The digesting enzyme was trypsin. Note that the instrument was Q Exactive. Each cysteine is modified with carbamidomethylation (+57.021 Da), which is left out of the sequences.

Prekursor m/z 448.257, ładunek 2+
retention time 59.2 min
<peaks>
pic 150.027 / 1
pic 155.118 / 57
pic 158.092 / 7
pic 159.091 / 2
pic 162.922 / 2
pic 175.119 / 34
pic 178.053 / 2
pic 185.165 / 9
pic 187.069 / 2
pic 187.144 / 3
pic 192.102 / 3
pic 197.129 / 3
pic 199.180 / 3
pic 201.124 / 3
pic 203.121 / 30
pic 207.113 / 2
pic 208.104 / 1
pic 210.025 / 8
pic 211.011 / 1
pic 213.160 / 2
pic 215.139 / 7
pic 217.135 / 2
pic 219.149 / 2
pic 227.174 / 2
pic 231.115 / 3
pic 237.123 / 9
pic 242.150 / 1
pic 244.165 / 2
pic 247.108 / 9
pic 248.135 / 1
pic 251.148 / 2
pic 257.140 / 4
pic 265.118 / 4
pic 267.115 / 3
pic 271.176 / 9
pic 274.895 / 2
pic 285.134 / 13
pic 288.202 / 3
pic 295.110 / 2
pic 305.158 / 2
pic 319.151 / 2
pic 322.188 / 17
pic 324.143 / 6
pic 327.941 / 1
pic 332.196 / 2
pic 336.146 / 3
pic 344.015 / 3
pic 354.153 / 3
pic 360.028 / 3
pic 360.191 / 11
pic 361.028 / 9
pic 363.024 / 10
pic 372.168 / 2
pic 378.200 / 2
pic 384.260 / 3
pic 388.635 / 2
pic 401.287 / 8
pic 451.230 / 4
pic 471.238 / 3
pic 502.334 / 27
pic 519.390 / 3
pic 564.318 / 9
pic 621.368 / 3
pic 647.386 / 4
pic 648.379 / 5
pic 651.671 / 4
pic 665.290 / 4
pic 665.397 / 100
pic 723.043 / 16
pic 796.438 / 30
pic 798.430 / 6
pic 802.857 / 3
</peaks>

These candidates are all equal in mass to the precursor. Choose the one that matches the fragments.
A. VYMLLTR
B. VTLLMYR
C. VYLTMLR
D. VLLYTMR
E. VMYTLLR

Answer: E

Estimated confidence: high
Matched peaks:
ion	m/z
y5	665.397
y1	175.119
y6	796.438
a2	203.121
y4	502.334
internal-YTL-H2O	360.191
internal-YT-H2O	247.108
y2-NH3	271.176
internal-YT-CO	237.123
y3	401.287
y1-NH3	158.092
internal-TL	215.139
y5-H2O	647.386
internal-YT	265.118
b2	231.115
internal-LL-CO	199.180
internal-MY-CO	267.115
y3-NH3	384.260
y2	288.202
internal-TL-CO	187.144
internal-TL-H2O	197.129
internal-MY	295.110
internal-LL	227.174
internal-YTL	378.200